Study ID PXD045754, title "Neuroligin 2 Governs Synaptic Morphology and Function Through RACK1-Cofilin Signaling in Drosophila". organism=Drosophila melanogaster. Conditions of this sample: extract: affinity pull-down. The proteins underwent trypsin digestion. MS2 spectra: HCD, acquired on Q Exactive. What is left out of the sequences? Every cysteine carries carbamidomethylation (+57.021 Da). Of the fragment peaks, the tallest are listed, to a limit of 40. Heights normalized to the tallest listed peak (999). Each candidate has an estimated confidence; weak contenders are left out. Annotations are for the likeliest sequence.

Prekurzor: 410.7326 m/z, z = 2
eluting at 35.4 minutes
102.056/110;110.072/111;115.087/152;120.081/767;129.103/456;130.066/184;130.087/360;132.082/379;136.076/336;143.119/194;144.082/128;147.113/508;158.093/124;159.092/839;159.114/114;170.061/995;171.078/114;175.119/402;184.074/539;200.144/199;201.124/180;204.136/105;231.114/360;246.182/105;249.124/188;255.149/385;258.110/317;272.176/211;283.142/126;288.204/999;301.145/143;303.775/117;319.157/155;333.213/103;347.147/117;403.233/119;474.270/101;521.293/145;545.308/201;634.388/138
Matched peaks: 129.103 y1-H2O, 130.087 y1-NH3, 147.113 y1, 159.092 imm W, 246.182 y2, 272.176 a2, 333.213 y3, 521.293 y5
Plausible peptides:
1. WLSTSVK - 99%
Modifications: none; Backbone bonds with an ion: 4 of 6; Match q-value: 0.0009; Protein match: Fatty acid synthase (FASN2, M9PB21); Observed mass: 819.451 Da; Residues the ladder does not order: W1-L2, S3-T4